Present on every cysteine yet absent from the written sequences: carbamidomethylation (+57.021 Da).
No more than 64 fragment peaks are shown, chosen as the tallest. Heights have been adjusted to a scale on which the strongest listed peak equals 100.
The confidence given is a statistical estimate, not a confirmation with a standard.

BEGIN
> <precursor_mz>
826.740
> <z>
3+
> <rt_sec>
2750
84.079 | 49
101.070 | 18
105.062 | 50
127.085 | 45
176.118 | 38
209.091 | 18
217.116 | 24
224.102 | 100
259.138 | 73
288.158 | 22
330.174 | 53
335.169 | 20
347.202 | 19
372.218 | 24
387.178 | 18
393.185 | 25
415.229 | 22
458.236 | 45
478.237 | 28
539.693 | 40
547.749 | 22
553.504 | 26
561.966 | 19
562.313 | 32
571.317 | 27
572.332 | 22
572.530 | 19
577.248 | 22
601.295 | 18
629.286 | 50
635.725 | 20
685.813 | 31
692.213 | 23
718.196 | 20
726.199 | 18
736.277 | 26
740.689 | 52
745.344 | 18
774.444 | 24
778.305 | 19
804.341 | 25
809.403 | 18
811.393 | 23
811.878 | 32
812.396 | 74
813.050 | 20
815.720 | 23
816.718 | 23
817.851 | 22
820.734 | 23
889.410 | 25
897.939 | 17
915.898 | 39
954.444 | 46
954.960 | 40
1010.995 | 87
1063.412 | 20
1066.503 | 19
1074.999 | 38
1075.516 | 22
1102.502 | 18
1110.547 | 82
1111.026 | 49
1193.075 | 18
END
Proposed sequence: no reliable match
Neutral mass: 2477.198 Da

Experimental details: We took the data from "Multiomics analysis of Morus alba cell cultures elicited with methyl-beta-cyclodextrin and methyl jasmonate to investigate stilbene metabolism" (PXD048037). The biological source of the sample is Morus alba. The sample: material: suspension culture cells; extract: total protein, phenol extraction, tryptic digest. Protease: trypsin. Instrument and fragmentation method: 6550 iFunnel Q-TOF LC/MS, CID.